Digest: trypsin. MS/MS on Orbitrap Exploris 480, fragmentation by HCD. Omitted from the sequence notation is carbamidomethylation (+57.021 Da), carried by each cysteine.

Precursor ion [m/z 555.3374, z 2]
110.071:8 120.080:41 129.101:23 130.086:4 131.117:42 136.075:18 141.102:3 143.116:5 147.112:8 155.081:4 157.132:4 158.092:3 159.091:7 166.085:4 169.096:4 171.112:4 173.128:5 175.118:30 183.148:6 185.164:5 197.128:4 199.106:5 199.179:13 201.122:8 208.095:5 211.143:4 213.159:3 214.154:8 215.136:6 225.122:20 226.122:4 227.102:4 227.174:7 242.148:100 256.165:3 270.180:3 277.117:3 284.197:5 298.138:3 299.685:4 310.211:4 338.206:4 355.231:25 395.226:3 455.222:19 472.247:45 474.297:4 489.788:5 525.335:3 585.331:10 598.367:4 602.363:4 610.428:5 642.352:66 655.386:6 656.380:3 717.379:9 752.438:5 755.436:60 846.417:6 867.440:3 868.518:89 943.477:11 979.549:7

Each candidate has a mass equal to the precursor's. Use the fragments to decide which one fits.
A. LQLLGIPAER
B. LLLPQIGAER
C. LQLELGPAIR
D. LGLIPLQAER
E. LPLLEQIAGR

A, that is, LQLLGIPAER. The counts of b and y ions that match are 9 for A, 2 for B, 5 for C, 3 for D and 2 for E.

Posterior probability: 99%
Identified fragments:
PA-28 internal: 141.10
LG-28 internal: 143.12
y1-17: 158.09
PA internal: 169.10
LG internal: 171.11
y1: 175.12
IP-28 internal: 183.15
LL-28 internal: 199.18
IP internal: 211.14
a2: 214.15
b2-17: 225.12
LL internal: 227.17
b2: 242.15
LLG internal: 284.20
PAE internal: 298.14
b3-17: 338.21
b3: 355.23
y4-17: 455.22
y4: 472.25
y9-18^2: 489.79
b5: 525.34
y5: 585.33
y6: 642.35
y7: 755.44
y8: 868.52
y9-17: 979.55
Likely also present: IKLVGVIPEDQSVLR/3 at m/z 556.00, with y4 474.30, b6 610.43, y6 717.38, y8 943.48